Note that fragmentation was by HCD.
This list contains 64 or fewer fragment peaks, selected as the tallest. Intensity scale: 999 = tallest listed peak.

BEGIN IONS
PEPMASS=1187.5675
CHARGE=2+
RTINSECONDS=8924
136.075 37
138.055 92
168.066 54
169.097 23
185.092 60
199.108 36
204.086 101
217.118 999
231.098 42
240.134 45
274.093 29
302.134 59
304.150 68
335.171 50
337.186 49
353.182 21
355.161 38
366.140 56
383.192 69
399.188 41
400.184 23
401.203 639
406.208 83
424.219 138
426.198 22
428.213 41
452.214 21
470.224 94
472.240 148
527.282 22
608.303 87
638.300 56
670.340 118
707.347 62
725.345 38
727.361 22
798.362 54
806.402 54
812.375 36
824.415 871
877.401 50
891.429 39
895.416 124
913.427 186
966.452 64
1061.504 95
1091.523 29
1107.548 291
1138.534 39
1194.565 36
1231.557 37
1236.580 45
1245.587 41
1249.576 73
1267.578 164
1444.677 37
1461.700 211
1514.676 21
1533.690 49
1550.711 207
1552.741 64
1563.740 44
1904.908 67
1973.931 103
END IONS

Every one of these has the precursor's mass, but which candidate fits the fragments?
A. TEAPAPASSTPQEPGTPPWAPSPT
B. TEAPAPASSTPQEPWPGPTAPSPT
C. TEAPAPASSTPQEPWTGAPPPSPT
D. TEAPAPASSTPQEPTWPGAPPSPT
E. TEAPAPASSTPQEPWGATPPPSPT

B
Tally of matched b and y ions: 18 for A, 22 for B, 19 for C, 17 for D and 19 for E.

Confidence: 0.99
Fragment annotation:
y2 217.118
y3 304.150
y4 401.203
y5 472.240
y7 670.340
y8 727.361
y9 824.415
y11 1107.548
y12 1236.580
y14 1461.700
y19 1904.908
b2 231.098
b3 302.134
b4 399.188
b5 470.224
b8 725.345
b9 812.375
b10 913.427
b12 1138.534
b13 1267.578
b15 1550.711
b20 1973.931
y2-H2O 199.108
y4-H2O 383.192
y9-H2O 806.402
y14-NH3 1444.677
b5-H2O 452.214
b10-H2O 895.416
b13-H2O 1249.576
b15-NH3 1533.690
internal-AP 169.097
internal-PS 185.092
internal-APA 240.134
internal-APAP 337.186
internal-PGPT 353.182
internal-PQE 355.161
internal-PAPAS 424.219